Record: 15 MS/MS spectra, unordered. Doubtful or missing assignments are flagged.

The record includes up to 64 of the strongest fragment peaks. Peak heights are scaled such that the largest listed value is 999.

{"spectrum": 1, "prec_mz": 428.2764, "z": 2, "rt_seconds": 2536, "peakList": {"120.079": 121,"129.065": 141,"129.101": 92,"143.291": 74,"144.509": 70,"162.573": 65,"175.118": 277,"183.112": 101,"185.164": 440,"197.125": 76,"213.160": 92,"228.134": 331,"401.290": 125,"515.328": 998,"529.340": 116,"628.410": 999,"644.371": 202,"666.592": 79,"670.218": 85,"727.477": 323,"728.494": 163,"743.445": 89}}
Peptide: GAVINLLR
Reliability: good, 90%
Molecular formula: C38H70N12O10
Precursor mass error: +5.2 ppm
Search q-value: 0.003
Matched peaks:
y1	175.118
y4	515.328
y5	628.410
y6	727.477
b2	129.065
b3	228.134
int(VI-CO)	185.164
int(VI)	213.160

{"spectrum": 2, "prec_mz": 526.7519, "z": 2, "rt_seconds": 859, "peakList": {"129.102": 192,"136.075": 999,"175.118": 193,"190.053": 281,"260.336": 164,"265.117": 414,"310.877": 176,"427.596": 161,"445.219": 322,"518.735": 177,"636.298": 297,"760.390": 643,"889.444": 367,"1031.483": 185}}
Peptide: unassigned

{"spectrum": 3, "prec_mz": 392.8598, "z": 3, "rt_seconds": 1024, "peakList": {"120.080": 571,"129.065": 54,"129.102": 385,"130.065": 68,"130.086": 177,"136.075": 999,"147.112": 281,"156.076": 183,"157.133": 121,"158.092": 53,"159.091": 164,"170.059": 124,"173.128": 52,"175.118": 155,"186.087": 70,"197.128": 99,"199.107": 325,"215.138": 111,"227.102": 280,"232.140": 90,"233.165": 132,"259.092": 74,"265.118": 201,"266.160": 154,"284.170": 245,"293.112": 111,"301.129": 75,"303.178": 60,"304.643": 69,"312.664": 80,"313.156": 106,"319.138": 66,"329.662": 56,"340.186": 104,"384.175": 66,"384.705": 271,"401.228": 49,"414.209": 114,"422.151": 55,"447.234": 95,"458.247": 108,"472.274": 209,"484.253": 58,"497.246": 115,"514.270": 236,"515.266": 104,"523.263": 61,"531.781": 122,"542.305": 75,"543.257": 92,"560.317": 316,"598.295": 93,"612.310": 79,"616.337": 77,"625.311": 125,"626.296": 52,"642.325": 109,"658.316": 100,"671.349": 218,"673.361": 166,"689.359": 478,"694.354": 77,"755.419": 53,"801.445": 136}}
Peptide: unknown

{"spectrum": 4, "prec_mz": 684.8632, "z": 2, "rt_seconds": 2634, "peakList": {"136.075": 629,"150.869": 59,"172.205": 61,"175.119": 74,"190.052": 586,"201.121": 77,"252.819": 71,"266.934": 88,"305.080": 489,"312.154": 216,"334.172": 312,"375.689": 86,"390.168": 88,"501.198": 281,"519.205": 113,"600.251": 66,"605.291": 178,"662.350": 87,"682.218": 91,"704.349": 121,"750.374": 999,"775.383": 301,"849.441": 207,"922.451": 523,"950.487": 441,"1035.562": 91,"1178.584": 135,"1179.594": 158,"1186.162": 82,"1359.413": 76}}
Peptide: IGYIFAVNQDTK
Reliability: good, 90%
Molecular formula: C63H97N15O19
Precursor mass error: +2.4 ppm
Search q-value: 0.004
Matched peaks:
y6	704.349
y7	775.383
y8	922.451
b3	334.172
immonium Y	136.075

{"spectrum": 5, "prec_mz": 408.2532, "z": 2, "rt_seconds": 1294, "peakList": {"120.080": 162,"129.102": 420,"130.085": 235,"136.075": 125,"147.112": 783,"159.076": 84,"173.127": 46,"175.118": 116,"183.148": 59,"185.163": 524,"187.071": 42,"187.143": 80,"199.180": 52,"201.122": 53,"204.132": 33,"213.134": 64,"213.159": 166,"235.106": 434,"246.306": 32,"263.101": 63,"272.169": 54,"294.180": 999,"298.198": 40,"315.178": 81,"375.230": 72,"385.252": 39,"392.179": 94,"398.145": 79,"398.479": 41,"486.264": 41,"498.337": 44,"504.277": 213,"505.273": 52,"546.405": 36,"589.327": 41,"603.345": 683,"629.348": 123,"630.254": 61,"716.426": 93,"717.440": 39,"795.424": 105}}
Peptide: VIVETVR
Reliability: good, 85%
Molecular formula: C36H66N10O11
Precursor mass error: +0.7 ppm
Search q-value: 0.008
Matched peaks:
y1	175.118
y3	375.230
y4	504.277
y5	603.345
y6	716.426
b2	213.159
y4-H2O	486.264
a2	185.163

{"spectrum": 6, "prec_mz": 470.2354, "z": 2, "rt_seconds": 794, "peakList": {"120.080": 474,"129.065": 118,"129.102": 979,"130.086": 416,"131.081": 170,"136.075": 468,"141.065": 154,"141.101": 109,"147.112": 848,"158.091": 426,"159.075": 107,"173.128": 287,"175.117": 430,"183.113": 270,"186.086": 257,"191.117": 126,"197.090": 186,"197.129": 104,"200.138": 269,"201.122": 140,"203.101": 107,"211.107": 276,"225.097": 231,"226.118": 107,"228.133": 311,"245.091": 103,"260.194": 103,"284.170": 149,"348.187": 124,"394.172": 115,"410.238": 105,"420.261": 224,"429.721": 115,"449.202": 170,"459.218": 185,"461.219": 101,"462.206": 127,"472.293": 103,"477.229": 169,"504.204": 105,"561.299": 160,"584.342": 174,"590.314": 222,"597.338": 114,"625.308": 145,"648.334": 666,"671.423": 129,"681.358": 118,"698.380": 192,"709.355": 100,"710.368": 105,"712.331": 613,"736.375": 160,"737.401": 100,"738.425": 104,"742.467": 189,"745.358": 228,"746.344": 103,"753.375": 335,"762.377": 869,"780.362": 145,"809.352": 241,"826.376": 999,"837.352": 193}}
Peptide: INSM[+15.9949]M[+15.9949]ALK
Reliability: good, 95%
Molecular formula: C38H70N10O13S2
Precursor mass error: -0.3 ppm
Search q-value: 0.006
Matched peaks:
y1	147.112
y2	260.194
y5	625.308
y6	712.331
y7	826.376
b2	228.133
b4	462.206
y1-H2O	129.102
y1-NH3	130.086
y6-CH4SO	648.334
y7-CH4SO	762.377
y7-NH3	809.352
b2-NH3	211.107
a2	200.138

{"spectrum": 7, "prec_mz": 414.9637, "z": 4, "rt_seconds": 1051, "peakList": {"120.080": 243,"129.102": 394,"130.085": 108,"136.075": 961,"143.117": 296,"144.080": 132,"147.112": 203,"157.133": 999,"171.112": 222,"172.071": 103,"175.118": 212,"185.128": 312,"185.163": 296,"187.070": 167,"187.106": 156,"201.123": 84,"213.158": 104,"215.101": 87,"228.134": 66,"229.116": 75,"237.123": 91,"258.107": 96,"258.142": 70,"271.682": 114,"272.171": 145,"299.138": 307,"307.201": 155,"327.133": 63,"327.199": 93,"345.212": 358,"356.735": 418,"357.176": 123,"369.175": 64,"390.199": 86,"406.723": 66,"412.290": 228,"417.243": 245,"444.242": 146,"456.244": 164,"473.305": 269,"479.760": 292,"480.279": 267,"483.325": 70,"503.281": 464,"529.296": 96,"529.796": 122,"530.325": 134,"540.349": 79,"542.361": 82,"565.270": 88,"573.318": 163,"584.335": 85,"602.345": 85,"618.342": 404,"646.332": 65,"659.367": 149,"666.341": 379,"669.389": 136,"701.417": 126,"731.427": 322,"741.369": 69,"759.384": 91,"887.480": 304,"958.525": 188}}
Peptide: unassigned

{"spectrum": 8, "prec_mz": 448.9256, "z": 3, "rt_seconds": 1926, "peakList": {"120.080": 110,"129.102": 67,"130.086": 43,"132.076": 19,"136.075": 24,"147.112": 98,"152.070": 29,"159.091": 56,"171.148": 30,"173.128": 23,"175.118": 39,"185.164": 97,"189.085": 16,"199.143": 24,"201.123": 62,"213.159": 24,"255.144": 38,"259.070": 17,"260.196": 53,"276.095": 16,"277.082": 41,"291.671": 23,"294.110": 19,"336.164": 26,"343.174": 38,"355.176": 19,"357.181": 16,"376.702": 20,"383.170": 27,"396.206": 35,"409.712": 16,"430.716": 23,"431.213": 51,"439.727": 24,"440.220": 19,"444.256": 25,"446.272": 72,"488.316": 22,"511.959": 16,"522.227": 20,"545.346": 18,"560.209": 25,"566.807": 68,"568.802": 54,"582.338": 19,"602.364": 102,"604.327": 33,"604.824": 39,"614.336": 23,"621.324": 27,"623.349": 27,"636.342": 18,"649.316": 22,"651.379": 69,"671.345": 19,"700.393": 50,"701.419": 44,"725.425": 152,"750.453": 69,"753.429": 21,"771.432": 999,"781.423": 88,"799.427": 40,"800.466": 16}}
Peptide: VLSTGHVYLTVR
Reliability: fair, 80%
Runners-up: VLSTEEIEALLK - speculative, 10%
More than one peptide fits the precursor and some of the fragments.
Matched peaks, taking the likeliest candidate:
y1	175.118
y4	488.316
y5	651.379
y6	750.453
y7++	444.256
y10++	566.807
y11++	623.349
b2	213.159
a2	185.164
immonium Y	136.075

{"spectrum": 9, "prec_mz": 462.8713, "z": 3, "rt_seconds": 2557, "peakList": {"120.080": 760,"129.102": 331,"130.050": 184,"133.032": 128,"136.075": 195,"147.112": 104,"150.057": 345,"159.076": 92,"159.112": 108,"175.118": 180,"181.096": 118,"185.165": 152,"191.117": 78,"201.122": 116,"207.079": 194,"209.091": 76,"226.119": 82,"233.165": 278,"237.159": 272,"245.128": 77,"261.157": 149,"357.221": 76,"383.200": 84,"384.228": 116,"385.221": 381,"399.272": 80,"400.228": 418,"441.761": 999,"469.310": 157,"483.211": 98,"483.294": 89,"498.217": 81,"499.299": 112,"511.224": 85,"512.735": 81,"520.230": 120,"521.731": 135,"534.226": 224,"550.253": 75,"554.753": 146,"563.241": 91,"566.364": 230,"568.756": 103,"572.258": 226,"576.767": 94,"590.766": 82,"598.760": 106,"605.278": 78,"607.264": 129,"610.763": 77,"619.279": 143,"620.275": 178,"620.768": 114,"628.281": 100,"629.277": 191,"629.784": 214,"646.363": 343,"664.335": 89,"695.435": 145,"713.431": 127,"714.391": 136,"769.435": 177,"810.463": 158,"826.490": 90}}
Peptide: unidentified

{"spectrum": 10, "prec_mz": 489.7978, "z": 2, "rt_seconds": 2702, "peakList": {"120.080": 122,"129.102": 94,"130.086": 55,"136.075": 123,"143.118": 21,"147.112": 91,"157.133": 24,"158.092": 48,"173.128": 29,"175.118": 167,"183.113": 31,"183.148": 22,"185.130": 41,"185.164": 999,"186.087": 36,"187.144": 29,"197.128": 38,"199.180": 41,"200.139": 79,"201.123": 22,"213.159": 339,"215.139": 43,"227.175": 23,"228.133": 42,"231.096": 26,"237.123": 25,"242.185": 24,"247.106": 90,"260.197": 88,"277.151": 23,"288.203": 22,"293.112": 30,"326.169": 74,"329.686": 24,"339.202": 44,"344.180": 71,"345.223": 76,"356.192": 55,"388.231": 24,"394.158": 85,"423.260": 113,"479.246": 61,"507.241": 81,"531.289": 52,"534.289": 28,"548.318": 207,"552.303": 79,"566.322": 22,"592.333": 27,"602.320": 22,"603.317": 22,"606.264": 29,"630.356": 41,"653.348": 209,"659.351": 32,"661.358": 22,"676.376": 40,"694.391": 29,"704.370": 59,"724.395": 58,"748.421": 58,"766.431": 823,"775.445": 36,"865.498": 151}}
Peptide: LVLTEYLK
Reliability: firm, 99%
Molecular formula: C47H79N9O13
Precursor mass error: +1.3 ppm
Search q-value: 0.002
Matched peaks:
y1	147.112
y2	260.197
y3	423.260
y4	552.303
y5	653.348
y6	766.431
y7	865.498
b2	213.159
y1-H2O	129.102
y1-NH3	130.086
y2-H2O	242.185
y4-H2O	534.289
y6-H2O	748.421
a2	185.164
int(LT-CO)	187.144
int(LT-H2O)	197.128
int(LT)	215.139
int(TE)	231.096
int(EY)	293.112
int(LTE-H2O)	326.169
int(LTE)	344.180
int(TEY)	394.158
int(LTEY)	507.241
immonium Y	136.075

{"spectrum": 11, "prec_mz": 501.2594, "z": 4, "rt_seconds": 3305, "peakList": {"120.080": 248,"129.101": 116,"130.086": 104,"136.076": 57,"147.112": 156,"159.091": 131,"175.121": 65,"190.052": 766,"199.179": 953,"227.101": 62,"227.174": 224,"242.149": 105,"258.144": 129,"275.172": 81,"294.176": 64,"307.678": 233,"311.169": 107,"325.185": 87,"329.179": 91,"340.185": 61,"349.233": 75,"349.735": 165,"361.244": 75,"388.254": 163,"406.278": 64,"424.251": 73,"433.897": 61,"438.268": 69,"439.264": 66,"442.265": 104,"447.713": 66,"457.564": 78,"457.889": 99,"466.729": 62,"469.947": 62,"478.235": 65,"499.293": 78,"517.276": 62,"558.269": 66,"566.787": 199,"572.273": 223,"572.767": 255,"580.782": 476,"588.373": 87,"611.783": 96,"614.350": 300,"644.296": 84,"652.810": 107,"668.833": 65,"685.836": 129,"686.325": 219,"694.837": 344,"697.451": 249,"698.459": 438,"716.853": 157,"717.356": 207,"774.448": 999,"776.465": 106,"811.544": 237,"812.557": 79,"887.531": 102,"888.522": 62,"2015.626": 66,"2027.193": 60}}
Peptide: none found

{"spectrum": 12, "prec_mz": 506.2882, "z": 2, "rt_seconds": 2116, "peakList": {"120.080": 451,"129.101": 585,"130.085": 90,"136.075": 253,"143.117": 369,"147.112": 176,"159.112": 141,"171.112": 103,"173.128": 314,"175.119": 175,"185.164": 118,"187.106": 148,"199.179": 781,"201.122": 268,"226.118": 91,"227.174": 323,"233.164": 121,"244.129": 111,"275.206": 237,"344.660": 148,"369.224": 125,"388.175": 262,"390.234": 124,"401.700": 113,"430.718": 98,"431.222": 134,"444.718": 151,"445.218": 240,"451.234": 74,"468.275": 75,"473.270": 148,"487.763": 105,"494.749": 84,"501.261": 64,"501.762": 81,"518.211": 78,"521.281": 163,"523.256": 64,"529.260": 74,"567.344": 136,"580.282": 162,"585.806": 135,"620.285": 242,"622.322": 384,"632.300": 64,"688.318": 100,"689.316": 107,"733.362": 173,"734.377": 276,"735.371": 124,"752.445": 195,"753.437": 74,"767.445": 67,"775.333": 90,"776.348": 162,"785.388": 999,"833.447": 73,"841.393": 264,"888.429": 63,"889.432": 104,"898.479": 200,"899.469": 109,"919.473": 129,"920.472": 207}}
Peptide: ILYTAFQR
Reliability: tentative, 60%
Matched peaks:
y1	175.119
y4	521.281
y5	622.322
y6	785.388
y7	898.479
b2	227.174
b3	390.234
b4-H2O	473.270
a2	199.179
immonium F	120.080
immonium Y	136.075

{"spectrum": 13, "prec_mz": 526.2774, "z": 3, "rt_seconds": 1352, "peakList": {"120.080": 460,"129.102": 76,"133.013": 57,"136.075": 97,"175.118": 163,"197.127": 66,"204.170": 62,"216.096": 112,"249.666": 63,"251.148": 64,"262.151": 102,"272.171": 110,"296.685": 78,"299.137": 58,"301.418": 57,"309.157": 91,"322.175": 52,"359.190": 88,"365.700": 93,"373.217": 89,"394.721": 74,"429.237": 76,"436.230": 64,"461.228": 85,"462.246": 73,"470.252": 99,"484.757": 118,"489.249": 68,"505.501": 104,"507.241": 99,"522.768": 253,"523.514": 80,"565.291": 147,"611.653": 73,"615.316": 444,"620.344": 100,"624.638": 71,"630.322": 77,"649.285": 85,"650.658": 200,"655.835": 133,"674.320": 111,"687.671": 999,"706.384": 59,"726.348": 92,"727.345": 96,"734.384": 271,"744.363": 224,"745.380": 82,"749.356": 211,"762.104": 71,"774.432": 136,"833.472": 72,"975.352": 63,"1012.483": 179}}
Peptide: no confident match

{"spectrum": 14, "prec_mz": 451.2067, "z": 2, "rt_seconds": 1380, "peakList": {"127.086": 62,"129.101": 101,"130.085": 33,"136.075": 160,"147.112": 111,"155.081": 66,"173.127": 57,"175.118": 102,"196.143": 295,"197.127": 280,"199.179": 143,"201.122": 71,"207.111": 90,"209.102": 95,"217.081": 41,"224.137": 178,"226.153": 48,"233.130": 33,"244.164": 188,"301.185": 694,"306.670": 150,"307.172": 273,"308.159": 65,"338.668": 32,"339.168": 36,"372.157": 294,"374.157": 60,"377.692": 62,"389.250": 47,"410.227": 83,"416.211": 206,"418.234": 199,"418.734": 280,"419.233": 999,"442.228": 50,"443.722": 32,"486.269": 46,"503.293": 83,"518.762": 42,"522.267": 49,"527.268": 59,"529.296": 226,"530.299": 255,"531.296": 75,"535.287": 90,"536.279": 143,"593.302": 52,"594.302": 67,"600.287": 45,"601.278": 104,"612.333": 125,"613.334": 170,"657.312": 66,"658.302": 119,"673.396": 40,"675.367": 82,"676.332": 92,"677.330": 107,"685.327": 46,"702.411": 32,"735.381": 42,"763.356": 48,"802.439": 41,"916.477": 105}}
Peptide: TDYFAER
Reliability: tentative, 40%
Matched peaks:
y1	175.118
y4	522.267
y5	685.327
b2	217.081
immonium Y	136.075

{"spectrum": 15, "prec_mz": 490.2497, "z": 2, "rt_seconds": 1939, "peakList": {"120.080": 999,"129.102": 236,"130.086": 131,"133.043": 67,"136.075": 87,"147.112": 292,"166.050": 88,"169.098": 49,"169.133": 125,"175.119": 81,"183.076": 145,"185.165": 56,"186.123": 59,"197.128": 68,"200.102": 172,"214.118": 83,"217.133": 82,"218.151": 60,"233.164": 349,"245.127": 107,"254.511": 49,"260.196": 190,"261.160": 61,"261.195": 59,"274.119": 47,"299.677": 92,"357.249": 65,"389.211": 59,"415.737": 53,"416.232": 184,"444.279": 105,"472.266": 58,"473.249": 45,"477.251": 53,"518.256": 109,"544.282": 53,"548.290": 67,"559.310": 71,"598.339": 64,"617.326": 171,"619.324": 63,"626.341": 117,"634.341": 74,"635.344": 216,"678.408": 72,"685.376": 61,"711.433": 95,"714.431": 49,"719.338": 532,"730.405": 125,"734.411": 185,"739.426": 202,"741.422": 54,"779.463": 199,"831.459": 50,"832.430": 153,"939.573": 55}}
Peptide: FLC[+57.0215]DSPLK
Reliability: firm, 99%
Molecular formula: C44H70N10O13S
Precursor mass error: +0.4 ppm
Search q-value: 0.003
Matched peaks:
y1	147.112
y2	260.196
y3	357.249
y4	444.279
y5	559.310
y6	719.338
y7	832.430
b2	261.160
y1-H2O	129.102
y1-NH3	130.086
a2	233.164
int(LC[+57.0215])	274.119
immonium F	120.080
immonium C(cam)	133.043

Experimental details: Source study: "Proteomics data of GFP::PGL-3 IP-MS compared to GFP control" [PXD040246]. Sample source (organism): Caenorhabditis elegans. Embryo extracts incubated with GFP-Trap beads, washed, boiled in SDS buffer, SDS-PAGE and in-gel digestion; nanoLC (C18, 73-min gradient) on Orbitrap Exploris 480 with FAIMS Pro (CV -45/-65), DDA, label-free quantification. Sample conditions: material: embryos; treatment: heat stress (26 °C); extract: GFP-Trap immunoprecipitation. The proteins had been digested by trypsin. The spectra come from Orbitrap Exploris 480, and fragmentation was by HCD.